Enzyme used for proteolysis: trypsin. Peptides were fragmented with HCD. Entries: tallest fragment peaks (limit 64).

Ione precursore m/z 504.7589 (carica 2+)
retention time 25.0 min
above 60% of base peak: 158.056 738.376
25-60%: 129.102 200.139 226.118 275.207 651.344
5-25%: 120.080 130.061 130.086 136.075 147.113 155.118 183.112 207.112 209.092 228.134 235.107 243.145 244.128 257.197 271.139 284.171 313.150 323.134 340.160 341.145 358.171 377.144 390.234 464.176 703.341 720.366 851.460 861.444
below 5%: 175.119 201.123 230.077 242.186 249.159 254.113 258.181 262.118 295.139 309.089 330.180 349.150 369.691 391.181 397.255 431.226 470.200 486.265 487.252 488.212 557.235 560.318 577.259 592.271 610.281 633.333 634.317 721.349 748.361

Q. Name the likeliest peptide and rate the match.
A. [+43.0058]-NISFNDKK
Assignment confidence: 99%

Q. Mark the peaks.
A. 147.113 -> y1, 275.207 -> y2, 390.234 -> y3, 651.344 -> y5, 738.376 -> y6, 369.691 -> y6 2+, 851.460 -> y7, 158.056 -> b1, 271.139 -> b2, 358.171 -> b3, 129.102 -> y1-H2O, 130.086 -> y1-NH3, 257.197 -> y2-H2O, 258.181 -> y2-NH3, 486.265 -> y4-H2O, 487.252 -> y4-NH3, 244.128 -> y4-NH3 2+, 633.333 -> y5-H2O, 634.317 -> y5-NH3, 720.366 -> y6-H2O, 721.349 -> y6-NH3, 254.113 -> b2-NH3, 340.160 -> b3-H2O, 341.145 -> b3-NH3, 488.212 -> b4-NH3, 130.061 -> a1, 243.145 -> a2, 330.180 -> a3, 183.112 -> int. IS-H2O, 201.123 -> int. IS, 207.112 -> int. SF-CO, 230.077 -> int. ND, 235.107 -> int. SF, 262.118 -> int. FN, 349.150 -> int. SFN, 377.144 -> int. FND, 464.176 -> int. SFND, 120.080 -> imm. F

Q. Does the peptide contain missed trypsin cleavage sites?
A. 1, on the C-terminal side of K7.

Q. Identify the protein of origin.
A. Moesin (MSN, P26038), residues 247 to 254; the same sequence is also encoded elsewhere (other genes: 2).